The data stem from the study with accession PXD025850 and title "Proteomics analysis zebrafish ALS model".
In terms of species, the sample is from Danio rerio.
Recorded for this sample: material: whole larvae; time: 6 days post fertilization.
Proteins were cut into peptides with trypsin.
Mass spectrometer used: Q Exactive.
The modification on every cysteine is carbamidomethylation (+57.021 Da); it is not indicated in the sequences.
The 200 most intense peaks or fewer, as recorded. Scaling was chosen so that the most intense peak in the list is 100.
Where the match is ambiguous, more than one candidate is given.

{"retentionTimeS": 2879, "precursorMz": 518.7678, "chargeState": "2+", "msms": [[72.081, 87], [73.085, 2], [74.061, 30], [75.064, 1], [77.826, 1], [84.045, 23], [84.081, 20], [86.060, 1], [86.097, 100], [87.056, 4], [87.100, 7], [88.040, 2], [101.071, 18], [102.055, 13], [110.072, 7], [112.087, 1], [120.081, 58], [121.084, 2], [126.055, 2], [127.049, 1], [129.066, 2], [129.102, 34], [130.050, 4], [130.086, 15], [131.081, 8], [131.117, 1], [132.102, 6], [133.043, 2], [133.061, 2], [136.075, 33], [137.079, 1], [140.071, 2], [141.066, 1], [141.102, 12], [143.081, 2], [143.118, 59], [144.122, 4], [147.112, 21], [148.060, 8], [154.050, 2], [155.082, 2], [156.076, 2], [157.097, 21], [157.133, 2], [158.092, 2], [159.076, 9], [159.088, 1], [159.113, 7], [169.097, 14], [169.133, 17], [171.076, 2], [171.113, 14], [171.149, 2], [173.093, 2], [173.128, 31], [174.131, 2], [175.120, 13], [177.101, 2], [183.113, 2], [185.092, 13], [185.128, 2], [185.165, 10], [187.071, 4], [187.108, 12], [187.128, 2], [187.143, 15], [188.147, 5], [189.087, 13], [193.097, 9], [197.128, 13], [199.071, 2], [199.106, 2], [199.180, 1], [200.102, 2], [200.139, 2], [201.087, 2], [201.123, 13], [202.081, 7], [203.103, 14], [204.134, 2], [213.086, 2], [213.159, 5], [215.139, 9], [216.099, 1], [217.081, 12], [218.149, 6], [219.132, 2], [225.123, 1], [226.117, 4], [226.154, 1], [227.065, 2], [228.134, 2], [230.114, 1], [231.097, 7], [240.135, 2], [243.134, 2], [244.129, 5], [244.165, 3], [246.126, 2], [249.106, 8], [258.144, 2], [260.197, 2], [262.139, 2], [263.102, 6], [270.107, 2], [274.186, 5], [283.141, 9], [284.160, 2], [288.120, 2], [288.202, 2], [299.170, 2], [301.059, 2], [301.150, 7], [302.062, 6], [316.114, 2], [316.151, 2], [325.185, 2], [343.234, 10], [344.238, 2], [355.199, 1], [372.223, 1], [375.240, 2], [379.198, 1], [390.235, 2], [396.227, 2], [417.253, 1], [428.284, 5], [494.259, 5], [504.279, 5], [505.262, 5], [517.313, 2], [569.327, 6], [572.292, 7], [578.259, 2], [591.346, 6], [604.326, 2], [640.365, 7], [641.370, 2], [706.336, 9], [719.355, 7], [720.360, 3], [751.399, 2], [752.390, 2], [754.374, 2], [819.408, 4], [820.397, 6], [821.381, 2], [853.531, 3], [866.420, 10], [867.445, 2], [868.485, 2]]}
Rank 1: AVFDVDKDK (0.99)
Mods: none
Elemental formula: C46H73N11O16
Calculated mass: 1035.5237 Da
Precursor error: -2.5 ppm
Explained intensity: 31%
Cleavages seen: 7 of 8
Protein match: Succinyl-CoA:3-ketoacid-coenzyme A transferase (oxct1a, Q6AZB2)
Observed mass: 1035.521 Da
Order not fixed by the main ion series: A1-V2
Labelled peaks:
72.081,imm V
73.085,imm V isotope
84.081,imm K-NH3
88.040,imm D
120.081,imm F
121.084,imm F isotope
129.102,y1-H2O
130.086,y1-NH3
143.118,a2
144.122,a2 isotope
147.112,y1
171.113,b2
244.129,y2-H2O
262.139,y2
372.223,y3-H2O
379.198,b7-H2O++
390.235,y3
505.262,y4
604.326,y5
719.355,y6
720.360,y6 isotope
866.420,y7